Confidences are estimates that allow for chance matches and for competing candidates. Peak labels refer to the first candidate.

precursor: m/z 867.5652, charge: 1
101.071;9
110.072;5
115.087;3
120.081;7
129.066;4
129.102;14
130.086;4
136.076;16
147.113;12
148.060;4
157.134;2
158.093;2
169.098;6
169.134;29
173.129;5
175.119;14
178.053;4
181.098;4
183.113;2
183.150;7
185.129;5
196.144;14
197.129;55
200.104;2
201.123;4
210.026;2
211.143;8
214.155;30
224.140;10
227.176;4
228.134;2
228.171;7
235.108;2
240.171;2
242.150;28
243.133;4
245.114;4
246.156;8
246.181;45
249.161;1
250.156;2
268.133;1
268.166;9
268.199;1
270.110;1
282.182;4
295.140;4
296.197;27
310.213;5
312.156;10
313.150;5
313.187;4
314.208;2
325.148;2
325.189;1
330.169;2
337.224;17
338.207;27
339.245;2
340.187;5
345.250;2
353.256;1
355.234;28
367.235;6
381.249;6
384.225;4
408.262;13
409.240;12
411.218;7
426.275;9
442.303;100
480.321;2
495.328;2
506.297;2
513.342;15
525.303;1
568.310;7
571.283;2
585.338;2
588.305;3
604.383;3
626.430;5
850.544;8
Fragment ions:
* 147.113 = y1
* 246.181 = y2
* 345.250 = y3
* 442.303 = y4
* 513.342 = y5
* 626.430 = y6
* 242.150 = b2
* 355.234 = b3
* 426.275 = b4
* 129.102 = y1-H2O
* 228.171 = y2-H2O
* 408.262 = b4-H2O
* 506.297 = b5-NH3
* 604.383 = b6-H2O
* 101.071 = a1
* 214.155 = a2
* 850.544 = precursor-NH3
* 157.134 = internal-LA-CO
* 169.098 = internal-AP
* 169.134 = internal-PV-CO
* 185.129 = internal-LA
* 197.129 = internal-PV
* 227.176 = internal-IL
* 268.166 = internal-APV
* 282.182 = internal-LAP
* 296.197 = internal-PVV
* 367.235 = internal-APVV
* 381.249 = internal-LAPV
Rank 1: QILAPVVK
Estimated confidence: low
Other candidates: QLLAPVVK [low]
The sequence fits with Ile and with Leu.
Measured neutral mass: 866.558 Da

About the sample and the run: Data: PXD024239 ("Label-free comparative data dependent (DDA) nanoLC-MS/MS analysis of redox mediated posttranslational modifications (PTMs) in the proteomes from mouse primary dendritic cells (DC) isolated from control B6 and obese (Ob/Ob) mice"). The sample originates from Mus musculus. Proteins were subjected to digestion with trypsin. The data come from Q Exactive HF.